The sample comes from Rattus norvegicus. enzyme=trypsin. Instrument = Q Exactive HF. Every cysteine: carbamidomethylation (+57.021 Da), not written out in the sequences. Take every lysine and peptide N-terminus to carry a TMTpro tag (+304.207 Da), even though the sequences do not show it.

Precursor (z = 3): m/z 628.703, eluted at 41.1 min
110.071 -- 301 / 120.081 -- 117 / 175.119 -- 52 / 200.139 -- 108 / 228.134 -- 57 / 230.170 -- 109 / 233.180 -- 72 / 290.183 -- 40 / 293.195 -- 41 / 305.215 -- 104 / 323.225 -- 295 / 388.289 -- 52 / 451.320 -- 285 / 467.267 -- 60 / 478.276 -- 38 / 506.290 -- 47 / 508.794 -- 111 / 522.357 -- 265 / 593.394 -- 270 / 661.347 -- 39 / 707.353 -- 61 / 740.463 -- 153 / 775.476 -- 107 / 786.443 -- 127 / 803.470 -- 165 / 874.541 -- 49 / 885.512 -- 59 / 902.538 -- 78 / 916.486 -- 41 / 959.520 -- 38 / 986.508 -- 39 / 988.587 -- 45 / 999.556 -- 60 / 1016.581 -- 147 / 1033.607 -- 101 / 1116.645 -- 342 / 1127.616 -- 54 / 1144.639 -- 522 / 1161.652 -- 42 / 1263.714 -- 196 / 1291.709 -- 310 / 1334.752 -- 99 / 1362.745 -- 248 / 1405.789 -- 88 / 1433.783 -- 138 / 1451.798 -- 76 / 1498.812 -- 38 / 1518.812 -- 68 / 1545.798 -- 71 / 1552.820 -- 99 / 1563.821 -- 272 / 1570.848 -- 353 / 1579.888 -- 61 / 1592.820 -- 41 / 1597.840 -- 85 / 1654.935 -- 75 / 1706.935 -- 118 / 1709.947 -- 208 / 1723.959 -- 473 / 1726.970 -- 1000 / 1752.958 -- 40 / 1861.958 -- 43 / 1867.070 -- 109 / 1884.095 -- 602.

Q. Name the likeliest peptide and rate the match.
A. RVNEVNQFAAK
Match confidence: very strong, 99%

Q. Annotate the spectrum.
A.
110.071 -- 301 ? / 120.081 -- 117 imm F / 175.119 -- 52 ? / 200.139 -- 108 ? / 228.134 -- 57 ? / 230.170 -- 109 ? / 233.180 -- 72 ? / 290.183 -- 40 ? / 293.195 -- 41 ? / 305.215 -- 104 cleaved tag / 323.225 -- 295 ? / 388.289 -- 52 ? / 451.320 -- 285 y1 / 467.267 -- 60 ? / 478.276 -- 38 ? / 506.290 -- 47 ? / 508.794 -- 111 b6++ / 522.357 -- 265 y2 / 593.394 -- 270 y3 / 661.347 -- 39 ? / 707.353 -- 61 ? / 740.463 -- 153 y4 / 775.476 -- 107 a4 / 786.443 -- 127 b4-NH3 / 803.470 -- 165 b4 / 874.541 -- 49 a5 / 885.512 -- 59 b5-NH3 / 902.538 -- 78 b5 / 916.486 -- 41 ? / 959.520 -- 38 ? / 986.508 -- 39 ? / 988.587 -- 45 a6 / 999.556 -- 60 b6-NH3 / 1016.581 -- 147 b6 / 1033.607 -- 101 ? / 1116.645 -- 342 a7 / 1127.616 -- 54 b7-NH3 / 1144.639 -- 522 b7 / 1161.652 -- 42 ? / 1263.714 -- 196 a8 / 1291.709 -- 310 b8 / 1334.752 -- 99 a9 / 1362.745 -- 248 b9 / 1405.789 -- 88 y10-H2O / 1433.783 -- 138 b10 / 1451.798 -- 76 ? / 1498.812 -- 38 ? / 1518.812 -- 68 ? / 1545.798 -- 71 ? / 1552.820 -- 99 ? / 1563.821 -- 272 ? / 1570.848 -- 353 ? / 1579.888 -- 61 ? / 1592.820 -- 41 ? / 1597.840 -- 85 ? / 1654.935 -- 75 ? / 1706.935 -- 118 ? / 1709.947 -- 208 ? / 1723.959 -- 473 ? / 1726.970 -- 1000 ? / 1752.958 -- 40 ? / 1861.958 -- 43 ? / 1867.070 -- 109 ? / 1884.095 -- 602 p.

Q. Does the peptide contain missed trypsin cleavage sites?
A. 1, after R1.